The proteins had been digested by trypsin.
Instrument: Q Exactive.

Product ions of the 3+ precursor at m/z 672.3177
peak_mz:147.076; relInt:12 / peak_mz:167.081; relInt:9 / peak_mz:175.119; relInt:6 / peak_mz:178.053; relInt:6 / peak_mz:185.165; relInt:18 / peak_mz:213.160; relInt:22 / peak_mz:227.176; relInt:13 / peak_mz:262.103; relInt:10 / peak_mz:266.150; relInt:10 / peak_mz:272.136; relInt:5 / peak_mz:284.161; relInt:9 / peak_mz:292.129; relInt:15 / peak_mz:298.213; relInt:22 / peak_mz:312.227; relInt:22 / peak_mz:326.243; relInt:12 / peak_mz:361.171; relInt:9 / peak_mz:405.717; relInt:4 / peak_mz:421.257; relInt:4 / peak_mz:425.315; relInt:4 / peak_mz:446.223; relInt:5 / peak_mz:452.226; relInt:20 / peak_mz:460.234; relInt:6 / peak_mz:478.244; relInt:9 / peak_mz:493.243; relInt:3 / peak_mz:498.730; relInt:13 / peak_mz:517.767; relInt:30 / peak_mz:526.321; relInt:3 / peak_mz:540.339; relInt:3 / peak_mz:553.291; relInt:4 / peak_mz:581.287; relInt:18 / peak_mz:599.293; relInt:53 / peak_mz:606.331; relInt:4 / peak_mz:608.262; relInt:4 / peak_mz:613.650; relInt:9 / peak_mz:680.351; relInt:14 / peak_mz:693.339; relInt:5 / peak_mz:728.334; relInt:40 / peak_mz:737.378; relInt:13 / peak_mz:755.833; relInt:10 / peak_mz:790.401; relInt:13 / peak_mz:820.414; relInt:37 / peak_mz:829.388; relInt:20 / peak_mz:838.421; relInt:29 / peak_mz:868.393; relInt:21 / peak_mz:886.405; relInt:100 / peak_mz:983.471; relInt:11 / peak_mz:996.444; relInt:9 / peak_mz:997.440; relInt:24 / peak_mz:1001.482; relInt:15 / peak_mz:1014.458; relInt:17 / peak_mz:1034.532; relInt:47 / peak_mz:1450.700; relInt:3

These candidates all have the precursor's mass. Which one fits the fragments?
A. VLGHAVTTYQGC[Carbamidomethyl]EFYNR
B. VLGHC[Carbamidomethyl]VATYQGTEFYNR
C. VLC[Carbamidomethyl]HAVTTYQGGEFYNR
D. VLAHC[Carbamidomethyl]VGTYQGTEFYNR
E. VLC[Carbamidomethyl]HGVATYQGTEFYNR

D, peptide VLAHC[Carbamidomethyl]VGTYQGTEFYNR. How many b and y ions does each candidate match? 5 for A, 11 for B, 7 for C, 14 for D and 11 for E.

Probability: 99%
Annotation: 175.119 [y1], 452.226 [y3], 599.293 [y4], 728.334 [y5], 829.388 [y6], 886.405 [y7], 1014.458 [y8], 213.160 [b2], 421.257 [b4], 581.287 [b5], 680.351 [b6], 737.378 [b7], 838.421 [b8], 1001.482 [b9], 272.136 [y2-NH3], 868.393 [y7-H2O], 996.444 [y8-H2O], 997.440 [y8-NH3], 498.730 [y8-H2O^2+], 820.414 [b8-H2O], 983.471 [b9-H2O], 185.165 [a2], 553.291 [a5], 292.129 [int(YQ)]